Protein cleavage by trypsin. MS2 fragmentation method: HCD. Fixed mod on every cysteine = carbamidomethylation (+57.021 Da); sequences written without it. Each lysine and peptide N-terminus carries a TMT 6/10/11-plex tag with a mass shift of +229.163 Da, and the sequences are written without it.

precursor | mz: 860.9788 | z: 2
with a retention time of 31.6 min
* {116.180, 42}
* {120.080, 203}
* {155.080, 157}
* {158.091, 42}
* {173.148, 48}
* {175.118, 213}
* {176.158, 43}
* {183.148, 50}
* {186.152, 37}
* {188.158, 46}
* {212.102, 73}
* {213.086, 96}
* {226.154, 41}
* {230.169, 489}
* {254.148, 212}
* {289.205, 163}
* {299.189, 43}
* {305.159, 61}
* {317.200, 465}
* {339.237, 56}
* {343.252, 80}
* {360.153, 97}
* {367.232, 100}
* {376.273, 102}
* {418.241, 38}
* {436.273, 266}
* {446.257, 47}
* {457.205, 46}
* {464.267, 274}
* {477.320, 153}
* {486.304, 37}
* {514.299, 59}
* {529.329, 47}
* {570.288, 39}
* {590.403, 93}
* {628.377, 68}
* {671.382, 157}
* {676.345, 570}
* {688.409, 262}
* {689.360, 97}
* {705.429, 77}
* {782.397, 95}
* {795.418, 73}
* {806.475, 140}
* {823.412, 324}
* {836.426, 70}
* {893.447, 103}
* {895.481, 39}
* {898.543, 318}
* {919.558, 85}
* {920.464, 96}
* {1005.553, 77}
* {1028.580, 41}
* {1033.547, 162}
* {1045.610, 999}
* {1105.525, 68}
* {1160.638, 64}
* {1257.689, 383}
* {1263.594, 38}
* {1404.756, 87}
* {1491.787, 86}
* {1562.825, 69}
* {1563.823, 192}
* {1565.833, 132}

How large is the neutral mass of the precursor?
1719.943 Da, obtained as 2 × (m/z − 1.00728).

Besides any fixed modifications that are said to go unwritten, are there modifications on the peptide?
Negative.

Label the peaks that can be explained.
  175.118 y1
  688.409 y6
  898.543 y8
  1045.610 y9
  1160.638 y10
  1257.689 y11
  1404.756 y12
  317.200 b1
  464.267 b2
  676.345 b4
  823.412 b5
  920.464 b6
  1033.547 b7
  158.091 y1-NH3
  305.159 y2-NH3
  418.241 y3-NH3
  671.382 y6-NH3
  1028.580 y9-NH3
  446.257 b2-H2O
  289.205 a1
  436.273 a2
  795.418 a5
  1005.553 a7
  155.080 int(PG)
  213.086 int(PD)
  254.148 int(PGV)
  360.153 int(FPD)
  367.232 int(IPGV)
  457.205 int(PDFP)
  514.299 int(PGVLF)
  570.288 int(PDFPI)
  120.080 immonium F
  230.169 intact tag

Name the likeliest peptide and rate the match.
SFPDFPIPGVLFR
Conf.: near certain

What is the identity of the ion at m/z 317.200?
For m/z 317.200, the assignment is b1: the first residue (S), charge 1+.

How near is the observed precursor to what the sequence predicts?
-7.0 ppm, based on a calculated m/z of 860.9848.

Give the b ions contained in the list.
b1, b2, b4, b5, b6 and b7.

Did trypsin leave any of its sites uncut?
No site was missed.